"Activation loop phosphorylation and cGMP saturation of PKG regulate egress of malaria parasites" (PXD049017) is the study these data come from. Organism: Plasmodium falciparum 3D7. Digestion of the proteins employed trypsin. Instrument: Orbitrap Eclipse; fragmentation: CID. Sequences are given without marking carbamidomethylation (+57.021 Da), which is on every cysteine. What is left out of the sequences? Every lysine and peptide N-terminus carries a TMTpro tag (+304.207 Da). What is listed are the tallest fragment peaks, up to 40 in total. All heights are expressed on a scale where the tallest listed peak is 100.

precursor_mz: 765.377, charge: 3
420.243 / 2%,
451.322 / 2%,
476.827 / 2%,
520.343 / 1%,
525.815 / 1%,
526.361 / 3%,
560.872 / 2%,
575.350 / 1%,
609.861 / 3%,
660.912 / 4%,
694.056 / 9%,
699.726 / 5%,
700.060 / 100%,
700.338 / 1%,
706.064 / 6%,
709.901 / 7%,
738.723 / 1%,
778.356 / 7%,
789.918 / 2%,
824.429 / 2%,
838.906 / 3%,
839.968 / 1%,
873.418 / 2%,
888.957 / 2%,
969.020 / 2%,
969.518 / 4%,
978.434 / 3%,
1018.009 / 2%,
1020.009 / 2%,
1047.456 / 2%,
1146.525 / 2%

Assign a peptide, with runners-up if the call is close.
#1 DNEDAES[Phospho]VKS[Phospho]K | confident

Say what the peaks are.
451.322 = y1, 525.815 = y3 2+, 575.350 = y4 2+, 420.243 = b1, 778.356 = b4, 978.434 = b6, 838.906 = b9 2+, 520.343 = y2-H3PO4, 476.827 = y3-H3PO4 2+, 526.361 = y4-H3PO4 2+, 609.861 = y5-H3PO4 2+, 709.901 = y7-H3PO4 2+, 888.957 = y10-H3PO4 2+, 1047.456 = b7-H3PO4, 1146.525 = b8-H3PO4, 789.918 = b9-H3PO4 2+, 873.418 = b10-H3PO4 2+

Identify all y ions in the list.
y1, y3 and y4.

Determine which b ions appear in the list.
b1, b4, b6 and b9.

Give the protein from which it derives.
Knob-associated histidine-rich protein (P13817), residues 397 to 407 (not unique: other genes encoding it, 2).

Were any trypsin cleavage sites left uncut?
1, namely after K9.